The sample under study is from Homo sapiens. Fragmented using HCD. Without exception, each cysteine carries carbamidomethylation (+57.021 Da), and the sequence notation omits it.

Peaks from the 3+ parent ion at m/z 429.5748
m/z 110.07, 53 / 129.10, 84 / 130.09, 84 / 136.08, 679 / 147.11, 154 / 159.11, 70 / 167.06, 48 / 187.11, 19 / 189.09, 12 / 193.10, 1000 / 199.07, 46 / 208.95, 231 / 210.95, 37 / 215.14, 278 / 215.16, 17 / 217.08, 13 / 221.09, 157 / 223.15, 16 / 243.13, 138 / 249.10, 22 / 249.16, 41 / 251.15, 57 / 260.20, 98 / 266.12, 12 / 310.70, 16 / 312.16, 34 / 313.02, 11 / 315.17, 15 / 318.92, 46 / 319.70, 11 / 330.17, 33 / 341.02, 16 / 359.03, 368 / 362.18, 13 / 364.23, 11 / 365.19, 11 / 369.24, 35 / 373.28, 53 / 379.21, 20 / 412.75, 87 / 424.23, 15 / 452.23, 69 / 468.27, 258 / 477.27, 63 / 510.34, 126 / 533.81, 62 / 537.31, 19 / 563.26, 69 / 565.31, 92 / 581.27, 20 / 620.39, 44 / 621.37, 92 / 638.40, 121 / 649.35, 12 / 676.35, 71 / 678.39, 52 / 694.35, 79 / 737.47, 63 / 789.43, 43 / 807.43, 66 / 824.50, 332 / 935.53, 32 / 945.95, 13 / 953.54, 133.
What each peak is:
y1	147.11
y2	260.20
y3	373.28
y4	510.34
y5	638.40
y5^2	319.70
y6	737.47
y6^2	369.24
y7	824.50
y7^2	412.75
y8	953.54
y8^2	477.27
y9^2	533.81
b2	221.09
y1-H2O	129.10
y1-NH3	130.09
y5-NH3	621.37
y8-H2O	935.53
y8-H2O^2	468.27
a2	193.10
int. SV-CO	159.11
int. SV	187.11
int. ES-CO	189.09
int. ES-H2O	199.07
int. IE-CO	215.14
int. ES	217.08
int. HI-CO	223.15
int. IE	243.13
int. HI	251.15
int. QH	266.12
int. IES-H2O	312.16
int. SVQ	315.17
int. IES	330.17
int. HIL	364.23
int. VQH	365.19
int. QHI	379.21
int. SVQH	452.23
imm. H	110.07
imm. Y	136.08
Potential peptides:
1) GYIESVQHILK (prob. 0.99)
Modified residues: none
Elemental formula: C59H95N15O17
Calculated monoisotopic mass: 1285.7030 Da
Explained intensity: 76%
Bond coverage: 9 of 10
Protein: Mitochondrial genome maintenance exonuclease 1 (MGME1, Q9BQP7)
Order not shown by the fragments: G1-Y2